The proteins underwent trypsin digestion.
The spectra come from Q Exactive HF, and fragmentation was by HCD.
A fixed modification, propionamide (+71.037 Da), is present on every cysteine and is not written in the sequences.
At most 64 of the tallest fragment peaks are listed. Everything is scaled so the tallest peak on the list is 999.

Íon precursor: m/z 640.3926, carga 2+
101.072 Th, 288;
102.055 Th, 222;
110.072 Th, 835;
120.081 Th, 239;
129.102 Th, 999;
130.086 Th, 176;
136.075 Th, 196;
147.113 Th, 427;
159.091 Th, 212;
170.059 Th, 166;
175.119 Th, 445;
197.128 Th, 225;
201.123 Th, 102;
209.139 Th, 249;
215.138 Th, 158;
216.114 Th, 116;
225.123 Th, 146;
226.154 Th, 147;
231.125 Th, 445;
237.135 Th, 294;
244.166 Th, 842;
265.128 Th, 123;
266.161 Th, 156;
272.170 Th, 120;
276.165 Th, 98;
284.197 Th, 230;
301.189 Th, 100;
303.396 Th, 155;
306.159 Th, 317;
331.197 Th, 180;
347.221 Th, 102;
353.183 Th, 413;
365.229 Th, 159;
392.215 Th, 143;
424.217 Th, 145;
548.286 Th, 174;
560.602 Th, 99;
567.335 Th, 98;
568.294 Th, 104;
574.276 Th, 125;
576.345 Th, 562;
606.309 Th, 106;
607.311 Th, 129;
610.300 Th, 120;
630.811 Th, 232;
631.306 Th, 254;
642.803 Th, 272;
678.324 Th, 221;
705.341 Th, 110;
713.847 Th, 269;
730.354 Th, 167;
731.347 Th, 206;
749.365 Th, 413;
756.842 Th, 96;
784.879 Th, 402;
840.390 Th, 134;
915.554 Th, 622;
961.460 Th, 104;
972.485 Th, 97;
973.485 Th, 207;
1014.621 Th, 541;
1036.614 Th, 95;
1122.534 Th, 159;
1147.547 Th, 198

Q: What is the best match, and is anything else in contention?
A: KHVSGITLLSPK, confident

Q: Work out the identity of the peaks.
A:
110.072,imm. H
129.102,y1-H2O
130.086,y1-NH3
147.113,y1
226.154,y2-H2O
244.166,y2
266.161,b2
331.197,y3
347.221,b3-H2O
365.229,b3
567.335,b11^2
576.345,y11^2
915.554,y9
1014.621,y10
1036.614,b10